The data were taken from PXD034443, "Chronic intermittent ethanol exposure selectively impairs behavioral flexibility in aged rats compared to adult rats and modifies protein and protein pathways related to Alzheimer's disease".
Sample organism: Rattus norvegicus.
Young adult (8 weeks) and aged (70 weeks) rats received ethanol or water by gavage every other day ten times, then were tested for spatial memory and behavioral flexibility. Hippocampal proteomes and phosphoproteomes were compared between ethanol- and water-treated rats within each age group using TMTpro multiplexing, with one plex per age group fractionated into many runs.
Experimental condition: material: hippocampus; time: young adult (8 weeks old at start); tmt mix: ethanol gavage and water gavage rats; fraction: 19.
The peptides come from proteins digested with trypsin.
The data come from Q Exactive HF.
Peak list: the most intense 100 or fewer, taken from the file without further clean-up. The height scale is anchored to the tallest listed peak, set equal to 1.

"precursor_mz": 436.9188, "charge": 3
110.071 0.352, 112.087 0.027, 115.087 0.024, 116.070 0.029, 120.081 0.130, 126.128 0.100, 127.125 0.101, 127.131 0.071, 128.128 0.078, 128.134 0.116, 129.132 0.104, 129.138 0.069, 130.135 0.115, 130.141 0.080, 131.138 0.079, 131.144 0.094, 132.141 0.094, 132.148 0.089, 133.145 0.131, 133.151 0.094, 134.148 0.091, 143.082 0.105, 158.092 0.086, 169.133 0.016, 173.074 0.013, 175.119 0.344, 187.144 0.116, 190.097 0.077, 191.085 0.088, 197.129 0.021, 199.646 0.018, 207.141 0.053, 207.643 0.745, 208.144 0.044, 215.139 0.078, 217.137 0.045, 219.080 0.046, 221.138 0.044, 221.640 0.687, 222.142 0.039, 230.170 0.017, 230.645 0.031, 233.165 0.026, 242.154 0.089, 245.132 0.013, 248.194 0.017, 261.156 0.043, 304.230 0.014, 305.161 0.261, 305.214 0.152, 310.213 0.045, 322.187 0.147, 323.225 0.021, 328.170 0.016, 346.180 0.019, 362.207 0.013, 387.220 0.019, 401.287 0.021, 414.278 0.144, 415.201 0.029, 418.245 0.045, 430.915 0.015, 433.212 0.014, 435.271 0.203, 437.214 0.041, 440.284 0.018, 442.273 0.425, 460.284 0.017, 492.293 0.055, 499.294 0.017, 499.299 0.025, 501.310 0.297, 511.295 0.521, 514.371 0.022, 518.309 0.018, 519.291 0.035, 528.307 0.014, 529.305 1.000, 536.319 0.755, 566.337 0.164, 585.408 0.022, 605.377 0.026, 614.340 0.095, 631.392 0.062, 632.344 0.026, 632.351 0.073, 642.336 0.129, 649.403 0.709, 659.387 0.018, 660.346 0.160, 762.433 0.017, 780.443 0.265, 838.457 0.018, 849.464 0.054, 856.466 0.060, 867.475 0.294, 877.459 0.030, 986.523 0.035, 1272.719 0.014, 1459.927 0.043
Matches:
1) [+304.2071]-HSMLTIFR (99%)
Molecular formula: C53[13C]7H98N14[15N]2O14S
Precursor mass error: +0.1 ppm
Explained intensity: 81%
Backbone bonds with an ion: 7 of 7
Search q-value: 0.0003
From protein: 1-acyl-sn-glycerol-3-phosphate acyltransferase (Agpat1, F7EQT9)
Taxon: Rattus norvegicus
Residues whose order the peaks leave open: none
Fragment assignments: 175.119 = y1 +R, 322.187 = y2 +F, 435.271 = y3 +I, 536.319 = y4 +T, 649.403 = y5 +L, 217.137 = y5+++, 780.443 = y6 +M, 867.475 = y7 +S, 442.273 = b1 +[+304.2071]-H, 221.640 = b1++, 529.305 = b2 +S, 660.346 = b3 +M, 387.220 = b4++ +L, 158.092 = y1-NH3, 305.161 = y2-NH3, 418.245 = y3-NH3, 518.309 = y4-H2O, 519.291 = y4-NH3, 631.392 = y5-H2O, 762.433 = y6-H2O, 849.464 = y7-H2O, 511.295 = b2-H2O, 642.336 = b3-H2O, 856.466 = b5-H2O, 414.278 = a1, 501.310 = a2, 632.351 = a3, 430.915 = parent-H2O+++, 187.144 = internal LT-CO, 191.085 = internal SM-CO, 197.129 = internal LT-H2O, 215.139 = internal LT, 219.080 = internal SM, 245.132 = internal ML, 328.170 = internal MLT-H2O, 346.180 = internal MLT, 362.207 = internal TIF, 433.212 = internal SMLT, 110.071 = Imm-H, 112.087 = Imm-R-NH3, 120.081 = Imm-F, 305.214 = intact tag, 126.128 = tag reporter, 127.125 = tag reporter, 127.131 = tag reporter, 128.128 = tag reporter, 128.134 = tag reporter, 129.132 = tag reporter, 129.138 = tag reporter, 130.135 = tag reporter, 130.141 = tag reporter, 131.138 = tag reporter, 131.144 = tag reporter, 132.141 = tag reporter, 132.148 = tag reporter, 133.145 = tag reporter, 133.151 = tag reporter, 134.148 = tag reporter, 222.142 = b1++ iso1